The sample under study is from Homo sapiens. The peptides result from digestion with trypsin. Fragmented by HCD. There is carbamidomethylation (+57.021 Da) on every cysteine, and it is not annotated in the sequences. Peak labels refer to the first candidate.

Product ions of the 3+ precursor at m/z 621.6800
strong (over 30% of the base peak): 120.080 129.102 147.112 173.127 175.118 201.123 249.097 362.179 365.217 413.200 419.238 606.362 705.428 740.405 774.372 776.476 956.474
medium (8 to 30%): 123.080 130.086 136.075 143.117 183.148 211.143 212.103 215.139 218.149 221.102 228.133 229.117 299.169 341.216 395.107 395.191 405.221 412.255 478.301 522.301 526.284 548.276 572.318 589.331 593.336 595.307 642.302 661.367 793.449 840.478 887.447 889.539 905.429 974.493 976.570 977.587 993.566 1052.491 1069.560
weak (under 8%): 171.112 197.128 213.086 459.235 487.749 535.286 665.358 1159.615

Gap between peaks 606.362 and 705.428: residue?
Between the peaks lies a gap of 99.066, matching valine (V), for which the residue mass is 99.068.

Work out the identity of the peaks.
147.112  y1
218.149  y2
365.217  y3
478.301  y4
606.362  y5
705.428  y6
776.476  y7
889.539  y8
976.570  y9
249.097  b2
362.179  b3
459.235  b4
572.318  b5
774.372  b7
887.447  b8
974.493  b9
487.749  b9 2+
129.102  y1-H2O
130.086  y1-NH3
201.123  y2-NH3
589.331  y5-NH3
956.474  b9-H2O
1069.560  b10-H2O
535.286  b10-H2O 2+
221.102  a2
143.117  internal AV-CO
171.112  internal AV
183.148  internal LP-CO
211.143  internal LP
228.133  internal VQ
229.117  internal DL
299.169  internal AVQ
341.216  internal VQL
412.255  internal LAVQ
413.200  internal PLSD
526.284  internal PLSDL
120.080  immonium F

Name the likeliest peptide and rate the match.
#1 (-17.03)-QHLPLSDLSLAVQLFAK (very high)